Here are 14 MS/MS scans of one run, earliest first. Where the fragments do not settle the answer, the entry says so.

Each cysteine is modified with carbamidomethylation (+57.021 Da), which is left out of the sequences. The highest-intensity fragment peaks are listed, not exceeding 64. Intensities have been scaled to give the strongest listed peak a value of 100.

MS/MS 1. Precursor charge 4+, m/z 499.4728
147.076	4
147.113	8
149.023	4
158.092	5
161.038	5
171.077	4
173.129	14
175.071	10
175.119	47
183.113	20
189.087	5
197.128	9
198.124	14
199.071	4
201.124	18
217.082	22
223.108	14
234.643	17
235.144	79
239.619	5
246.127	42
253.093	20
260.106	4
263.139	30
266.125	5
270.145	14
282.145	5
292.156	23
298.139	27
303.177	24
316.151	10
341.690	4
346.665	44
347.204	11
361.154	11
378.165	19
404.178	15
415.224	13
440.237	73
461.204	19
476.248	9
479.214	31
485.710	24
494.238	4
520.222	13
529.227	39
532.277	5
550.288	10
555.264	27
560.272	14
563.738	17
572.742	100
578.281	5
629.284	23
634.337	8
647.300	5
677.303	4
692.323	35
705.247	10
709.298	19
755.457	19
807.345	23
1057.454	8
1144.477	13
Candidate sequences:
  YVDTVCISSYDHDHQR	confident, 99%
Chemical formula: C84H123N25O30S
Precursor error: +1.6 ppm
From protein: Xanthine-guanine phosphoribosyltransferase (gpt, B6EIE9)
Species: Aliivibrio salmonicida
Fragment ions: y9(2+) = 572.742, a2 = 235.144, y3 = 440.237, y1 = 175.119, y5(2+) = 346.665, y8(2+) = 529.227, y5 = 692.323, b4 = 479.214, b2 = 263.139, y4 = 555.264, int(VDT-H2O) = 298.139, y7(2+) = 485.710, y2 = 303.177, y10(2+) = 629.284, y6 = 807.345, int(DT) = 217.082, int(TV-H2O) = 183.113, int(DH) = 253.093, y11(2+) = 709.298, b4-H2O = 461.204, b3 = 378.165, int(TV) = 201.124, y9-H2O(2+) = 563.738, y6(2+) = 404.178, int(TV-CO) = 173.129, b5-H2O = 560.272, y8-H2O(2+) = 520.222, y9 = 1144.477, int(TVC) = 361.154, int(VDT) = 316.151, int(SS) = 175.071, a5 = 550.288, y8 = 1057.454, int(DT-CO) = 189.087, b5 = 578.281, y1-NH3 = 158.092, int(HQ) = 266.125, int(SS-CO) = 147.076, int(DT-H2O) = 199.071, int(VC) = 260.106

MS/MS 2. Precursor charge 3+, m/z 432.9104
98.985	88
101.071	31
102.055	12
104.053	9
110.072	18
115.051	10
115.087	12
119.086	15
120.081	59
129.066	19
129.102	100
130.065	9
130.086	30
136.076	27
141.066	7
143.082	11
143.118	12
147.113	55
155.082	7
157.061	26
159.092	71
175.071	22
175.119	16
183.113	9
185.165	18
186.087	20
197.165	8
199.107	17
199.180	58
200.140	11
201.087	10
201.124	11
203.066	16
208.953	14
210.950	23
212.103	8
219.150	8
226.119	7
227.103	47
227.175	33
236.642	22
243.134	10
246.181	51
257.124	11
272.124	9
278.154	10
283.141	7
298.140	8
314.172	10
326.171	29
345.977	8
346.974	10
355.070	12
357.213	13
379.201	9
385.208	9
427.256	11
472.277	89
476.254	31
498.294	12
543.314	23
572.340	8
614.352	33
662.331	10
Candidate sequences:
  LLEAAGQAAPEVK	confident, 99%
Chemical formula: C57H97N15O19
Precursor error: +0.7 ppm
From protein: Chaperone protein HtpG (htpG, B6EHJ9)
Species: Aliivibrio salmonicida
Fragment ions: y1-H2O = 129.102, y4 = 472.277, a2 = 199.180, y1 = 147.113, y2 = 246.181, y6 = 614.352, b2 = 227.175, imm Q = 101.071, y1-NH3 = 130.086, int(PEV) = 326.171, y5 = 543.314, y4(2+) = 236.642, y3-H2O = 357.213, imm E = 102.055, b5 = 498.294, int(AGQ) = 257.124, b4 = 427.256, int(LEA) = 314.172, int(EAA) = 272.124, int(LEAA) = 385.208, int(APE) = 298.140

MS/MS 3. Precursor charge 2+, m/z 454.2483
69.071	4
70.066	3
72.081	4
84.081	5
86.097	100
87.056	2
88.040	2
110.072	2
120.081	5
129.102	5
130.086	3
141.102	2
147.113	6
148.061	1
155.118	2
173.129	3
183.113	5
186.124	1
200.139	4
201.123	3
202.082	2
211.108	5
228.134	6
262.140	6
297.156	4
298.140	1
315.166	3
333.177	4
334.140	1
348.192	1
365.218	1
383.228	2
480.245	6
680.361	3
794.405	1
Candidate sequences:
  INSIFADK	confident, 99%
Chemical formula: C41H66N10O13
Precursor error: +1.1 ppm
From protein: D-3-phosphoglycerate dehydrogenase (serA, B6EKP8)
Species: Aliivibrio salmonicida
Fragment ions: imm L/I = 86.097, y4 = 480.245, y1 = 147.113, y2 = 262.140, b2 = 228.134, imm F = 120.081, int(SI-H2O) = 183.113, y1-H2O = 129.102, b2-NH3 = 211.108, imm K-NH3 = 84.081, y3 = 333.177, a2 = 200.139, b3-H2O = 297.156, int(SI-CO) = 173.129, y1-NH3 = 130.086, int(SI) = 201.123, y6 = 680.361, b3 = 315.166, imm N = 87.056, int(NS) = 202.082, imm D = 88.040, int(FAD) = 334.140, int(SIF) = 348.192, y7 = 794.405, b3-NH3 = 298.140

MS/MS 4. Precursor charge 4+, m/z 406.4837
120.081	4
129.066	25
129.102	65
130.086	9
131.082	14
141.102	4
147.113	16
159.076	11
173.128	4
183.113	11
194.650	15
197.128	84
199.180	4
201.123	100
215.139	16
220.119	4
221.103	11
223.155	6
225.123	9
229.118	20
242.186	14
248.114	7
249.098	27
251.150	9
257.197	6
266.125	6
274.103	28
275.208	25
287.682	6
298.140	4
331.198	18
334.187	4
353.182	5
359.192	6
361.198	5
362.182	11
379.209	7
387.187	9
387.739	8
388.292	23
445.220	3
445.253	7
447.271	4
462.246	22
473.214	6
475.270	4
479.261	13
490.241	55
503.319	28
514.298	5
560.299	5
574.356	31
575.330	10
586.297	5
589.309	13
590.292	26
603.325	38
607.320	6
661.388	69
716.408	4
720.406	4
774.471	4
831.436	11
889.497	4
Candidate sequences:
  EIQHLLDLSADLKK	confident, 99%
Chemical formula: C72H123N19O23
Precursor error: +1.1 ppm
From protein: Ornithine carbamoyltransferase (argI, B6EMS6)
Species: Aliivibrio salmonicida
Fragment ions: y6 = 661.388, y1-H2O = 129.102, b4-H2O = 490.241, b5-H2O = 603.325, y5 = 574.356, y4 = 503.319, int(SAD) = 274.103, y2 = 275.208, y3 = 388.292, y6(2+) = 331.198, y1 = 147.113, a2 = 215.139, y3(2+) = 194.650, int(HLLD) = 479.261, b7-H2O = 831.436, int(DLSA) = 387.187, y1-NH3 = 130.086, b2-H2O = 225.123, y7(2+) = 387.739, y8(2+) = 445.253, int(IQH) = 379.209, y2-H2O = 257.197, y5(2+) = 287.682, b3-H2O = 353.182, y7 = 774.471, b6-H2O = 716.408, y8 = 889.497

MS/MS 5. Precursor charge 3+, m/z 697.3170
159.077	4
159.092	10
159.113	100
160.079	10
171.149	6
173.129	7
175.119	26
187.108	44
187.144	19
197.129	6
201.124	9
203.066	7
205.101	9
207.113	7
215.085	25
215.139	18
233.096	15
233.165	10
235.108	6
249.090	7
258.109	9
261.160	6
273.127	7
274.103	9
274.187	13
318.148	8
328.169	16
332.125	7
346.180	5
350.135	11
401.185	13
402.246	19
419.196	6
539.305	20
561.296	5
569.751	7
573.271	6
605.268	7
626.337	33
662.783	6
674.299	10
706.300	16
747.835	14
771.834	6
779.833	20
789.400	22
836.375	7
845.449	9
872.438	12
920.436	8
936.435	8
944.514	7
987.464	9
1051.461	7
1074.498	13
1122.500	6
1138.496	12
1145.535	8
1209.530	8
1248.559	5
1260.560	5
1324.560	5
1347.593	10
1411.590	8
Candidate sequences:
  SVMTLFSDASDM[+15.9949]YSHQVR	confident, 99%
Chemical formula: C88H136N24O31S2
Precursor error: +2.2 ppm
From protein: Stringent starvation protein A (sspA, B6ELJ0)
Species: Aliivibrio salmonicida
Fragment ions: a2 = 159.113, b2 = 187.108, y5 = 626.337, y1 = 175.119, int(MT-H2O) = 215.085, y6 = 789.400, y4 = 539.305, y13(2+) = 779.833, int(TL-CO) = 187.144, y3 = 402.246, int(TL) = 215.139, int(MTL-H2O) = 328.169, y12(2+) = 706.300, int(MT) = 233.096, y13-CH4SO(2+) = 747.835, b4-H2O = 401.185, y9-CH4SO = 1074.498, y2 = 274.187, y7-CH4SO = 872.438, y9 = 1138.496, int(FSD) = 350.135, int(LF-CO) = 233.165, y12-CH4SO = 1347.593, y12-CH4SO(2+) = 674.299, int(MT-CO) = 205.101, int(SDA) = 274.103, y8-CH4SO = 987.464, y7 = 936.435, y12 = 1411.590, y10-CH4SO = 1145.535, b3 = 318.148, y10 = 1209.530, y8 = 1051.461, y10(2+) = 605.268, y9(2+) = 569.751, int(FS-CO) = 207.113, int(SD) = 203.066, y14(2+) = 836.375, int(FSD-H2O) = 332.125, y10-CH4SO(2+) = 573.271, int(FS) = 235.108, int(TL-H2O) = 197.129, int(LF) = 261.160, b4 = 419.196, y11(2+) = 662.783, y11-CH4SO = 1260.560, int(MTL) = 346.180, y11 = 1324.560, int(AS) = 159.077

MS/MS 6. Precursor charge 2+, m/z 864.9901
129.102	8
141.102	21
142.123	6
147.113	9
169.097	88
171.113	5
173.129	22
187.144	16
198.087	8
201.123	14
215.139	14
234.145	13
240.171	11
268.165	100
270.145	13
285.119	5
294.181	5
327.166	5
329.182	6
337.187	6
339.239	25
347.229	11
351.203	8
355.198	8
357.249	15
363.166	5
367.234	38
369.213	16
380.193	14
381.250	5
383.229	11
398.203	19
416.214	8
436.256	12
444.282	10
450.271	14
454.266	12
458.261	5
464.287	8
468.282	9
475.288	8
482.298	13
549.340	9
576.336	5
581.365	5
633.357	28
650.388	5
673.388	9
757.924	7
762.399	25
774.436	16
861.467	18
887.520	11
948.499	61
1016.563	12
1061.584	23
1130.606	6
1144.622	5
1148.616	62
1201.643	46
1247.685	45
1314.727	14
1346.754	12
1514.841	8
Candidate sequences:
  ITPAVVSISVEGTQLSK	confident, 99%
Chemical formula: C76H133N19O26
Precursor error: -0.7 ppm
From protein: peptidase Do (VSAL_I2667, B6ELY8)
Species: Aliivibrio salmonicida
Fragment ions: int(PAV) = 268.165, y11 = 1148.616, y9 = 948.499, y12 = 1247.685, int(PAVV) = 367.234, y6 = 633.357, y7 = 762.399, y10 = 1061.584, y8 = 861.467, int(TPAV) = 369.213, a2 = 187.144, b2 = 215.139, b5 = 482.298, int(TPA) = 270.145, y2 = 234.145, int(PAVVS) = 454.266, y13 = 1346.754, b4 = 383.229, y3 = 347.229, y1 = 147.113, y4 = 475.288, b5-H2O = 464.287, y1-H2O = 129.102, y15 = 1514.841, y15(2+) = 757.924, y11-H2O = 1130.606, int(QLS) = 329.182, y5 = 576.336, y4-NH3 = 458.261, b6 = 581.365, b7-H2O = 650.388, b3-H2O = 294.181

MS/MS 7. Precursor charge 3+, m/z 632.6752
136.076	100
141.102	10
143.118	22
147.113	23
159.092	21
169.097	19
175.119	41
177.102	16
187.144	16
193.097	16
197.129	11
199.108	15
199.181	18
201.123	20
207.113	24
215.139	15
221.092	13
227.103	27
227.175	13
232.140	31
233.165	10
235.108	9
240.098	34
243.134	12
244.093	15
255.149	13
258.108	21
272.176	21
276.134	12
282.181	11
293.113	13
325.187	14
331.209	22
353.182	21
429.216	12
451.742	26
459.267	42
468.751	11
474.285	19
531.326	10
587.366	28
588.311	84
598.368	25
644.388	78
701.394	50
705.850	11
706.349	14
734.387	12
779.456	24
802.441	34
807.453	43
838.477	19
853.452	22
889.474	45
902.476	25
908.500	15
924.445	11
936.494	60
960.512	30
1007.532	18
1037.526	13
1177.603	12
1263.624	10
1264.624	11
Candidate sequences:
  RFGLLGYEASTLEQVGR	fairly confident, 90%
Chemical formula: C84H134N24O26
Precursor error: +7.2 ppm
From protein: RNA polymerase sigma factor RpoS (rpoS, B6EKL0)
Species: Aliivibrio salmonicida
Fragment ions: imm Y = 136.076, y5 = 588.311, b6 = 644.388, b8 = 936.494, y6 = 701.394, y8 = 889.474, b7 = 807.453, y4 = 459.267, y1 = 175.119, y7 = 802.441, int(EQ-H2O) = 240.098, y2 = 232.140, y9 = 960.512, b5 = 587.366, a7 = 779.456, y3 = 331.209, int(EQ) = 258.108, b4 = 474.285, b9 = 1007.532, int(LL-CO) = 199.181, int(GY-CO) = 193.097, int(TL-CO) = 187.144, a8 = 908.500, int(TL) = 215.139, int(YE) = 293.113, int(LL) = 227.175, int(GY) = 221.092, b11-H2O = 1177.603, int(LE) = 243.134, int(TL-H2O) = 197.129, b8(2+) = 468.751

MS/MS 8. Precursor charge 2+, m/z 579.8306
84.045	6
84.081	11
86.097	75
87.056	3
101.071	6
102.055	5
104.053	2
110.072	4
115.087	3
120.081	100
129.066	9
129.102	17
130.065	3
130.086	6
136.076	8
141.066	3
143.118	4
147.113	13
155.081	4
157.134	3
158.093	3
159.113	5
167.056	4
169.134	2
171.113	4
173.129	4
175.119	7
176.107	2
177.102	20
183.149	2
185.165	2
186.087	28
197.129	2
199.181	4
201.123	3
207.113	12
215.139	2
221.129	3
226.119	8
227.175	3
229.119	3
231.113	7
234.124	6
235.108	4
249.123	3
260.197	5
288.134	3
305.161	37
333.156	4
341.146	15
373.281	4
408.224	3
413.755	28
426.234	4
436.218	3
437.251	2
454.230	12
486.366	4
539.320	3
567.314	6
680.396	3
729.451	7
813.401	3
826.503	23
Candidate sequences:
  AGGFPGADIILK	confident, 99%
Chemical formula: C54H87N13O15
Precursor error: +1.9 ppm
From protein: aminomethyltransferase (VSAL_II0496, B6ERB8)
Species: Aliivibrio salmonicida
Fragment ions: imm F = 120.081, imm L/I = 86.097, a4 = 305.161, y8(2+) = 413.755, b3 = 186.087, y8 = 826.503, y1-H2O = 129.102, int(PGAD) = 341.146, y1 = 147.113, int(PGADI) = 454.230, imm K-NH3 = 84.081, b2 = 129.066, int(PGA) = 226.119, y7 = 729.451, int(PGADII) = 567.314, a2 = 101.071, y1-NH3 = 130.086, y2 = 260.197, int(II-CO) = 199.181, y3 = 373.281, int(PG) = 155.081, b4 = 333.156, y4 = 486.366, int(DI-CO) = 201.123, int(II) = 227.175, int(DI) = 229.119, a3 = 158.093

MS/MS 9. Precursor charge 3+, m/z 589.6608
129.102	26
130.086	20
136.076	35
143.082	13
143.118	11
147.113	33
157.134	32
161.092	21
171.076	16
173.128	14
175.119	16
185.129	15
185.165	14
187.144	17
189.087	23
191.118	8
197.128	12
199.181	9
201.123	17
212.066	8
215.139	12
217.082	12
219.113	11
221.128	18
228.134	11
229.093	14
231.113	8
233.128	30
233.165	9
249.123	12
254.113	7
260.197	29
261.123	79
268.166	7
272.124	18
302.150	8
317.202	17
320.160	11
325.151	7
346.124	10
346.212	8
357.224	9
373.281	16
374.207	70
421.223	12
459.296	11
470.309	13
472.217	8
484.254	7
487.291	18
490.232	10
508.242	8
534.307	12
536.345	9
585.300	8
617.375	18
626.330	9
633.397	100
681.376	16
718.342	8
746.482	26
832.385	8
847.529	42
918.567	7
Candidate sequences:
  TSTFALNNATLPYIIK	confident, 99%
Chemical formula: C82H131N19O24
Precursor error: -0.5 ppm
From protein: Alanine dehydrogenase (aladh, B6ENN0)
Species: Aliivibrio salmonicida
Fragment ions: y5 = 633.397, int(PY) = 261.123, int(LPY) = 374.207, y7 = 847.529, imm Y = 136.076, y1 = 147.113, int(AL-CO) = 157.134, int(PY-CO) = 233.128, y2 = 260.197, y6 = 746.482, y1-H2O = 129.102, b2 = 189.087, a2 = 161.092, y1-NH3 = 130.086, int(LPYI) = 487.291, b3-H2O = 272.124, int(TF-CO) = 221.128, y3(2+) = 187.144, y5(2+) = 317.202, b2-H2O = 171.076, y3 = 373.281, int(AL) = 185.129, int(NN) = 229.093, int(TF) = 249.123, int(TL) = 215.139, int(TL-H2O) = 197.128, int(FA) = 219.113, int(TFA) = 320.160, int(LN) = 228.134, b5-H2O = 490.232, y4 = 536.345, int(FA-CO) = 191.118, b8-NH3 = 832.385, int(TFA-H2O) = 302.150, b5 = 508.242, int(TF-H2O) = 231.113, b7-NH3 = 718.342, y8 = 918.567

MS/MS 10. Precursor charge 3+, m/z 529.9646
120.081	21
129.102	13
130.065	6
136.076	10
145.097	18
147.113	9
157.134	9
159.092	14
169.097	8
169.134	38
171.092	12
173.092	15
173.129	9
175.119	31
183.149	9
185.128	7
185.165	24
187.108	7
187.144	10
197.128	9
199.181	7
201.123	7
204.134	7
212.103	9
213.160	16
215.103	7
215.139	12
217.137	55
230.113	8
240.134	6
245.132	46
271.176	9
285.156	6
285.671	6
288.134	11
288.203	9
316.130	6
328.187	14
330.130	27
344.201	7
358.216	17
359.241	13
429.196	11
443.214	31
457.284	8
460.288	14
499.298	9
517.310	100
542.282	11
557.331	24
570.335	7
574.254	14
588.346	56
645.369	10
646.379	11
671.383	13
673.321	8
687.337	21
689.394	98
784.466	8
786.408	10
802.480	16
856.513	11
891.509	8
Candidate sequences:
  IMLVDDVITAGTAIR	confident, 99%
Chemical formula: C69H122N18O22S
Precursor error: +1.1 ppm
From protein: Orotate phosphoribosyltransferase (pyrE, B6EPQ7)
Species: Aliivibrio salmonicida
Fragment ions: y5 = 517.310, y7 = 689.394, y6 = 588.346, a2 = 217.137, b2 = 245.132, int(LVDD) = 443.214, y1 = 175.119, int(VDD) = 330.130, int(LV-CO) = 185.165, b6 = 687.337, int(TA-CO) = 145.097, b3 = 358.216, int(LV) = 213.160, y8 = 802.480, int(TA) = 173.092, y4 = 460.288, int(LVD) = 328.187, y7-H2O = 671.383, y3 = 359.241, int(IT) = 215.139, int(VDDV) = 429.196, int(IT-CO) = 187.144, b7 = 786.408, int(IT-H2O) = 197.128, y2 = 288.203, int(TAG-H2O) = 212.103, y5-H2O = 499.298, int(AI-CO) = 157.134, y2-NH3 = 271.176, b4 = 457.284, int(TAG) = 230.113, y8-H2O = 784.466, int(AI) = 185.128, int(VD) = 215.103, y6-H2O = 570.335, int(MLV) = 344.201, int(VD-CO) = 187.108, y6-H2O(2+) = 285.671

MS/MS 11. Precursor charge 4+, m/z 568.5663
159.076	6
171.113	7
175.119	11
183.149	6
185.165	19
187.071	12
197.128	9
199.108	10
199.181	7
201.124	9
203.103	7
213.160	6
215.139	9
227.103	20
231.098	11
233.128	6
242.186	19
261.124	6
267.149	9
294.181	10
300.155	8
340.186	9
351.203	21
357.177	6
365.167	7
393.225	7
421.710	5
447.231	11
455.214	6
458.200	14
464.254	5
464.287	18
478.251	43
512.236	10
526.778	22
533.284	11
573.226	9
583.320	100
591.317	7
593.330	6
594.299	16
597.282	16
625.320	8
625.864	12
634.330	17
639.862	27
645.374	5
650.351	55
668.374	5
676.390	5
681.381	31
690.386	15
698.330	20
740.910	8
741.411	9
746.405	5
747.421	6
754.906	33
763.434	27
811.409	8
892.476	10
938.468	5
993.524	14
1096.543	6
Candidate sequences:
  GREDDRLLPIITELGELGFK	confident, 99%
Chemical formula: C101H167N27O32
Precursor error: +4.0 ppm
From protein: 23S rRNA (guanosine-2'-O-)-methyltransferase RlmB (rlmB, B6EMP7)
Species: Aliivibrio salmonicida
Fragment ions: b10(2+) = 583.320, y6 = 650.351, b8(2+) = 478.251, b13(2+) = 754.906, b12-H2O(2+) = 681.381, y7 = 763.434, b11(2+) = 639.862, b9(2+) = 526.778, y3 = 351.203, y4 = 464.287, b12(2+) = 690.386, b4 = 458.200, y9 = 993.524, int(GE) = 187.071, int(TE) = 231.098, y8 = 892.476, y2 = 294.181, int(IT) = 215.139, int(IT-H2O) = 197.128, b5 = 573.226, int(ELG) = 300.155, int(TE-CO) = 203.103, b6(2+) = 365.167, int(LG) = 171.113, y5 = 593.330, int(GELG) = 357.177, int(GE-CO) = 159.076, b7(2+) = 421.710, y7-NH3 = 746.405, b8-NH3 = 938.468

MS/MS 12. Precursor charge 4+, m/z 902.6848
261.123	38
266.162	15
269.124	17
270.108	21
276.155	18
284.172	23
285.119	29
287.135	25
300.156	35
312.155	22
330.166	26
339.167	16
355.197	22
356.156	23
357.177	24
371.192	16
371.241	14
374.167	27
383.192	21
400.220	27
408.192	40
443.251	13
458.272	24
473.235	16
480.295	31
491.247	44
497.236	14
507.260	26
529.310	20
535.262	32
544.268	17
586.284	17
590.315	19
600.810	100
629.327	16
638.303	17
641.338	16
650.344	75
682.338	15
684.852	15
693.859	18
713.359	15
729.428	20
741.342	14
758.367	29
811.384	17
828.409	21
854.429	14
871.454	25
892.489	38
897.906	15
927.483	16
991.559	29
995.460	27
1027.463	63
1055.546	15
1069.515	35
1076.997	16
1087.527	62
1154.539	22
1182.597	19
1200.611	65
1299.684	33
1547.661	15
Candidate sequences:
  AIDANTLEVQLDTAVPYFVMMMGHTTM[+15.9949]MPVHK	tentative, 45%
  AIDANTLEVQLDTAVPYFVMMMGHTTMM[+15.9949]PVHK	tentative, 45%
From protein: Oligopeptide transport system permease protein B (oppA, B6EH49)
Species: Aliivibrio salmonicida
Fragment ions for the first candidate: y17(2+) = 1027.463, int(PYF) = 408.192, b3 = 300.156, y4 = 480.295, y6 = 758.367, y17-CH4SO(2+) = 995.460, int(ANTL) = 400.220, int(VPYF) = 507.260, int(LDT) = 330.166, int(ANT) = 287.135, int(EVQ) = 357.177, y2 = 284.172, y10 = 1154.539, int(LDT-H2O) = 312.155, b8 = 828.409, int(ANT-H2O) = 269.124, int(PYFVM) = 638.303, b6 = 586.284, b8-NH3 = 811.384, int(EVQ-H2O) = 339.167, y18(2+) = 1076.997, b4 = 371.192, b9 = 927.483, y13 = 1547.661, y2-H2O = 266.162, b7-NH3 = 682.338, b10 = 1055.546, y6-NH3 = 741.342, int(TLEV) = 443.251

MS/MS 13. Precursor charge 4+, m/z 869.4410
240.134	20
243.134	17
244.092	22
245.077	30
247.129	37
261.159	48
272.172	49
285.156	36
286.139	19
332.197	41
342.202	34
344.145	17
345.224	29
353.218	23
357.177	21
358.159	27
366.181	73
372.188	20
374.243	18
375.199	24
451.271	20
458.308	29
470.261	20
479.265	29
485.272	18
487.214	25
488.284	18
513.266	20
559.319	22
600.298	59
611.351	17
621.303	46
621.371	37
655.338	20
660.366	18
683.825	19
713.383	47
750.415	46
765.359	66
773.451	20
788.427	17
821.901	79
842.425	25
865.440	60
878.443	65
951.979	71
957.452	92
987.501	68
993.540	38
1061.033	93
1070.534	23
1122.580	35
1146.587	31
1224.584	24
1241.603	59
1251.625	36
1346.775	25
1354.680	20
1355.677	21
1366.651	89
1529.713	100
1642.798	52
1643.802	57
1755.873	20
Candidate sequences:
  DKGADLLEDLNGIFAFILYDEEKDEYLIGR	confident, 99%
Chemical formula: C158H240N36O52
Precursor error: +3.1 ppm
From protein: asparagine synthase (glutamine-hydrolyzing) (asnB, B6EHL2)
Species: Aliivibrio salmonicida
Fragment ions: y12 = 1529.713, y17(2+) = 1061.033, b9 = 957.452, y11 = 1366.651, y13(2+) = 821.901, int(FAF) = 366.181, y15(2+) = 951.979, y16(2+) = 987.501, y12(2+) = 765.359, y14(2+) = 878.443, y7 = 865.440, b12 = 1241.603, b6 = 600.298, y13+i = 1643.802, y13 = 1642.798, int(IF) = 261.159, b7 = 713.383, y6 = 750.415, b12(2+) = 621.303, int(IFA) = 332.197, y8 = 993.540, y5 = 621.371, y10 = 1251.625, int(LNG) = 285.156, y9 = 1122.580, int(DLL) = 342.202, int(ED) = 245.077, int(IFAF) = 479.265, y4 = 458.308, y3 = 345.224, int(LED) = 358.159, b8 = 842.425, b5 = 487.214, b12-NH3 = 1224.584, b10 = 1070.534, int(GAD) = 244.092, int(GADL) = 357.177, b13+i = 1355.677, b4 = 372.188, b13 = 1354.680, y14 = 1755.873, y11(2+) = 683.825, int(FIL) = 374.243, int(LE) = 243.134

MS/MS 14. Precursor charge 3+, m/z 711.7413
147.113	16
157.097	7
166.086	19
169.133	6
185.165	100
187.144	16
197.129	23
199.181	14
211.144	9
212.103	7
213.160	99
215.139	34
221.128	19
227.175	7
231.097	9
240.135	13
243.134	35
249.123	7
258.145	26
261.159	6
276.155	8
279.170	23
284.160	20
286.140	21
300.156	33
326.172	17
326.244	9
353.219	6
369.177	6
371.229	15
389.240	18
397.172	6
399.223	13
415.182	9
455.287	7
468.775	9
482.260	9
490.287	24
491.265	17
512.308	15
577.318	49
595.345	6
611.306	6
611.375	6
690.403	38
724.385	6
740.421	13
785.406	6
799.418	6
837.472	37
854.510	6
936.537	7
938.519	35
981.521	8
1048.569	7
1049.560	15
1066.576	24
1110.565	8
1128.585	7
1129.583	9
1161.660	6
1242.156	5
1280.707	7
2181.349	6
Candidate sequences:
  VLLEGVELTLQTFISTIEK	confident, 99%
Chemical formula: C98H165N21O31
Precursor error: +1.9 ppm
From protein: Protein GrpE (grpE, B6EKA3)
Species: Aliivibrio salmonicida
Fragment ions: a2 = 185.165, b2 = 213.160, y5 = 577.318, y6 = 690.403, y7 = 837.472, int(LE) = 243.134, y8 = 938.519, int(LT) = 215.139, int(LEG) = 300.156, y2-H2O = 258.145, y9 = 1066.576, y4 = 490.287, int(LT-H2O) = 197.129, int(EGV) = 286.140, int(TF-CO) = 221.128, y3 = 389.240, int(LT-CO) = 187.144, y1 = 147.113, y9-NH3 = 1049.560, y3-H2O = 371.229, b5 = 512.308, int(LL-CO) = 199.181, b7 = 740.421, int(LEGV) = 399.223, b3 = 326.244, int(EGVE) = 415.182, y2 = 276.155, y11 = 1280.707, y9-H2O = 1048.569, int(LL) = 227.175, int(TF) = 249.123, b9-H2O = 936.537, int(GV) = 157.097, b4 = 455.287, y10-H2O = 1161.660, int(FI) = 261.159, b6 = 611.375

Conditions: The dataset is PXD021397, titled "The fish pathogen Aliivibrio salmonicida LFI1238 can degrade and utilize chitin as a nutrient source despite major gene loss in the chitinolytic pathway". Organism of origin: Aliivibrio salmonicida LFI1238. The protease here was trypsin. Fragment spectra were generated by HCD and measured on Q Exactive.